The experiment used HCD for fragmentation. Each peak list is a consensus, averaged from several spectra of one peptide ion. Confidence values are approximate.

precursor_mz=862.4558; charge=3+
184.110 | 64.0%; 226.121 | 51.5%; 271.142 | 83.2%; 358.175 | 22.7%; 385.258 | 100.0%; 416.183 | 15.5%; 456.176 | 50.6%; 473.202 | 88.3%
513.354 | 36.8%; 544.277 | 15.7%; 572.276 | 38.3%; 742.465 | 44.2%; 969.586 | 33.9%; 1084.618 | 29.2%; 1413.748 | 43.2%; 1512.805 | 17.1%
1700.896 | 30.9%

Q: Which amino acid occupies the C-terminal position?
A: The residue is arginine (R).

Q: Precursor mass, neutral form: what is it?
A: Mass (neutral) 2584.346 Da, computed as (m/z − 1.00728) × 3.

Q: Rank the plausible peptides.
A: (cam)-VNSDVLTVSTVNSQDQVTQKPLR (0.99)

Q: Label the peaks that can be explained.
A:
| m/z | ion |
|---|---|
| 271.142 | b2+ |
| 358.175 | b3+ |
| 385.258 | y3+ |
| 416.183 | int. NSDV |
| 456.176 | b4-NH3+ |
| 473.202 | b4+ |
| 513.354 | y4+ |
| 544.277 | a5+ |
| 572.276 | b5+ |
| 742.465 | y6+ |
| 969.586 | y8+ |
| 1084.618 | y9+ |
| 1413.748 | y12+ |
| 1512.805 | y13+ |
| 1700.896 | y15+ |

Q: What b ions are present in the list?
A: b2, b3, b4 and b5.

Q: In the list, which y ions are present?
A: y3, y4, y6, y8, y9, y12, y13 and y15.

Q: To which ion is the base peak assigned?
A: m/z 385.258 = y3+; the last 3 residues (PLR), charge 1+.

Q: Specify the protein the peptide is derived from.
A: DNA-binding protein Fis (fis, P0A6R3), residues 6 to 28.